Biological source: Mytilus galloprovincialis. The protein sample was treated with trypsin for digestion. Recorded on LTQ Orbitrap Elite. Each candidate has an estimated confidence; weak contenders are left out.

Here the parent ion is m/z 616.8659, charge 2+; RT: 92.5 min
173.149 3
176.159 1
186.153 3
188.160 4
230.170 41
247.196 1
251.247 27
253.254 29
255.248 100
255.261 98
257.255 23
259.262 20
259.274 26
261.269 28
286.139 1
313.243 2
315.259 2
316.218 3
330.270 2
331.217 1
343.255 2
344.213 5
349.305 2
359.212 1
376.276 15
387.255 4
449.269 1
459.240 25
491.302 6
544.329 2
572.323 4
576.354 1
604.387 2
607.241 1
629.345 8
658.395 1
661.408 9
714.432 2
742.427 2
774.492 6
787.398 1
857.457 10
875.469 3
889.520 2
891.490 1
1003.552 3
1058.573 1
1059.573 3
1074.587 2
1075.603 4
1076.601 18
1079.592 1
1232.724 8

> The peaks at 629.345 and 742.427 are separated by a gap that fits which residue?
A gap of 113.082 fits leucine or isoleucine (L/I), residue mass 113.084.

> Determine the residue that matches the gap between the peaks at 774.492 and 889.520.
The gap comes to 115.028. The residue that fits is aspartate (D), residue mass 115.027.

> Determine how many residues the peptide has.
Number of residues: 7.

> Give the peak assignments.
376.276 y1 | 491.302 y2 | 604.387 y3 | 661.408 y4 | 774.492 y5 | 889.520 y6 | 344.213 b1 | 459.240 b2 | 572.323 b3 | 629.345 b4 | 742.427 b5 | 857.457 b6 | 316.218 a1 | 544.329 a3 | 714.432 a5 | 1232.724 parent | 230.170 whole tag

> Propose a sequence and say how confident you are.
#1 [TMT6plex]-NDLGLDK[TMT6plex]: 0.99

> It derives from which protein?
Uncharacterized protein (MGAL_10B055462, A0A8B6GZE3), residues 235 to 241.

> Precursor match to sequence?
A theoretical m/z of 616.8662 puts the error at -0.4 ppm.